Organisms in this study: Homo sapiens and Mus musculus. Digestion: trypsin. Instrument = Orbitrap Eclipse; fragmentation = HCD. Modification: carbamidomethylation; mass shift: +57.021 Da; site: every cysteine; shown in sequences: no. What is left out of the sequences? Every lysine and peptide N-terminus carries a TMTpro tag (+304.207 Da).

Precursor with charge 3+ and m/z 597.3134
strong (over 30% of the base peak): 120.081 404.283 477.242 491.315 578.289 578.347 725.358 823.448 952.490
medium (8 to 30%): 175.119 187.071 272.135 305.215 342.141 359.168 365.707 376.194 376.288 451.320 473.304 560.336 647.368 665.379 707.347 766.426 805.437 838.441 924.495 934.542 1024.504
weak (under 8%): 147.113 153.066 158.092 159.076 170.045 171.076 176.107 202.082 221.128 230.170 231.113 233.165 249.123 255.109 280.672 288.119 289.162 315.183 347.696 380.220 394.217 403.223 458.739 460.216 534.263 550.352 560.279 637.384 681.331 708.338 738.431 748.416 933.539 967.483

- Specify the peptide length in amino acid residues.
  The peptide has 14 residues.

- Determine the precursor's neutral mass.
  Taking the proton mass 1.00728 off the m/z and then multiplying by 3 gives 1788.918 Da.

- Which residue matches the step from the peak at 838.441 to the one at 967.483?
  A gap of 129.042 fits glutamate (E), residue mass 129.043.

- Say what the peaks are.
  y1 175.12
y2 289.16
y3 376.19
y4 477.24
y5 578.29
y6 725.36
y7 838.44
y8 967.48
y9 1024.50
b1 404.28
b2 491.32
b3 578.35
b4 665.38
b5 766.43
b6 823.45
b7 952.49
y1-17 158.09
y2-17 272.14
y3-17 359.17
y4-17 460.22
y5-18 560.28
y6-18 707.35
y6-17 708.34
b2-18 473.30
b3-18 560.34
b4-18 647.37
b5-18 748.42
b6-18 805.44
a1 376.29
a3 550.35
a4 637.38
a5 738.43
a7 924.50
internal-TG 159.08
internal-GE 187.07
internal-SN 202.08
internal-FT-28 221.13
internal-FT-18 231.11
internal-FT 249.12
internal-TGE 288.12
immonium F 120.08
intact tag 305.22

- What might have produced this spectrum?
  VSSSTGEIFTTSNR (confidence 99%)

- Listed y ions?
  y1, y2, y3, y4, y5, y6, y7, y8 and y9.

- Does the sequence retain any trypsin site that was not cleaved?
  None.

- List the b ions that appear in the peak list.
  b1, b2, b3, b4, b5, b6 and b7.